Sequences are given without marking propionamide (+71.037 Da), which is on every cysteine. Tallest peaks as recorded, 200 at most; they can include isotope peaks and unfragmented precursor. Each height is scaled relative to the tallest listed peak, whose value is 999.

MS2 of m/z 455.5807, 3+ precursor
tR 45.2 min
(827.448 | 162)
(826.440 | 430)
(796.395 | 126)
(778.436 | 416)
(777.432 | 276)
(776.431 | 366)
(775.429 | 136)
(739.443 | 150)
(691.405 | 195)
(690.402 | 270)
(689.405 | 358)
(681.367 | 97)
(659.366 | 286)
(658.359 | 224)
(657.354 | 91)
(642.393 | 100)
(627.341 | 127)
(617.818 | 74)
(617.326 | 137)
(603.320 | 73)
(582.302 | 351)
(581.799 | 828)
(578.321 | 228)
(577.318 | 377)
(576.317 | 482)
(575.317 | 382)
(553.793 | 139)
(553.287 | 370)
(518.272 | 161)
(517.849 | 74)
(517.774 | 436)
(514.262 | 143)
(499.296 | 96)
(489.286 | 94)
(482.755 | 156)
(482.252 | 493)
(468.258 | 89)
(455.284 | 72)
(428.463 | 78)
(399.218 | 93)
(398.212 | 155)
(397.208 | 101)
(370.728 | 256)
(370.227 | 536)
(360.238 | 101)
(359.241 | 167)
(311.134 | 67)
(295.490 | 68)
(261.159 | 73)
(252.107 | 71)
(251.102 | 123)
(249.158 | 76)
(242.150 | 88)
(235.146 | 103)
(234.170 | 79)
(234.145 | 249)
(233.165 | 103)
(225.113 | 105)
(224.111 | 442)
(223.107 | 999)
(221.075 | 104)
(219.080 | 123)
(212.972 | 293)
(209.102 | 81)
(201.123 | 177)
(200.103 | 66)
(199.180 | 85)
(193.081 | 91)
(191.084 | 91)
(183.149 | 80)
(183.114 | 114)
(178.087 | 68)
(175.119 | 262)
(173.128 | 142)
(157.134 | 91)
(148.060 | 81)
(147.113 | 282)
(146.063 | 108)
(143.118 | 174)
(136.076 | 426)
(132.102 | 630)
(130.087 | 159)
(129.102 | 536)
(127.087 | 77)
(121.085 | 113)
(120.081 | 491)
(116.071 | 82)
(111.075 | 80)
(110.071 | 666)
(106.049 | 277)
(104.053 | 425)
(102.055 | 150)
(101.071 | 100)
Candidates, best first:
1) RDELLAQHAAGAL: confident, 99%
PTMs: none
Matched intensity: 29%
Bond coverage: 8 of 12
Protein match: Epiplakin 1 (EPPK1, A0A3Q1LMV9)
Organism: Bos taurus
Measured neutral mass: 1363.720 Da
Marked peaks: 581.80 [b11++], 110.07 [imm H], 132.10 [y1], 482.25 [b8++], 517.77 [b9++], 826.44 [b7], 553.29 [b10++], 582.30 [b11++ isotope], 827.45 [b7 isotope], 518.27 [b9++ isotope], 482.76 [b8++ isotope], 102.06 [imm E], 514.26 [b4], 553.79 [b10++ isotope], 617.33 [b12++], 627.34 [b5], 101.07 [imm Q], 681.37 [b6-NH3], 242.15 [y3-H2O], 111.08 [imm H isotope], 200.10 [internal AAG]

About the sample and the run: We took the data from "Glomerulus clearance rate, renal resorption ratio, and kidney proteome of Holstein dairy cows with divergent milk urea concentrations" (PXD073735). The biological material was derived from Bos taurus. Proteolysis: trypsin. The mass spectrometer was Q Exactive HF.